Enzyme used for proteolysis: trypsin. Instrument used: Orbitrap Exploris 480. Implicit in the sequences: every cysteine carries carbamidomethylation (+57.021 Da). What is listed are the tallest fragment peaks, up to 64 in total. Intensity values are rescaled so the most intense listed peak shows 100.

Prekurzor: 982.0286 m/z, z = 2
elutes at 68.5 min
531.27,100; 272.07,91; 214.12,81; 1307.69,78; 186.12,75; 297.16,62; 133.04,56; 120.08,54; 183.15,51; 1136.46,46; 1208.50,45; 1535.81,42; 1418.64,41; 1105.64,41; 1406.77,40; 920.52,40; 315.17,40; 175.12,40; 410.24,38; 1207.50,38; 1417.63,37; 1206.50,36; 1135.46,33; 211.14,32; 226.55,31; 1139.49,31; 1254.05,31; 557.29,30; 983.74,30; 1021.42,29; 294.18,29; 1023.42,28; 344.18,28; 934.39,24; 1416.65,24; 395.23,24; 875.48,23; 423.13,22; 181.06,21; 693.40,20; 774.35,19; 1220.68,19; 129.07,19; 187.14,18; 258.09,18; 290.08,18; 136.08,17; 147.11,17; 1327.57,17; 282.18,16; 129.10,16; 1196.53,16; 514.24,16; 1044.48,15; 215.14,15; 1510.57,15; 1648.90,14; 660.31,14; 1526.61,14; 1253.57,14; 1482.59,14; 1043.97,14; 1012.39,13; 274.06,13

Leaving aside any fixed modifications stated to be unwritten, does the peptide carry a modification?
No, none to report.

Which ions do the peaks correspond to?
147.11 is y1 | 294.18 is y2 | 395.23 is y3 | 693.40 is y6 | 920.52 is y9 | 1105.64 is y11 | 1220.68 is y12 | 1307.69 is y13 | 1406.77 is y14 | 1535.81 is y15 | 1648.90 is y16 | 875.48 is y17++ | 214.12 is b2 | 315.17 is b3 | 557.29 is b5 | 129.10 is y1-H2O | 297.16 is b3-H2O | 410.24 is b4-H2O | 186.12 is a2 | 344.18 is internal TIE | 120.08 is immonium F

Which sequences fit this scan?
NVTIEVSDGKGGIANLTFK
Confidence in the match: confident, 99%

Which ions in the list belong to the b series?
b2, b3 and b5.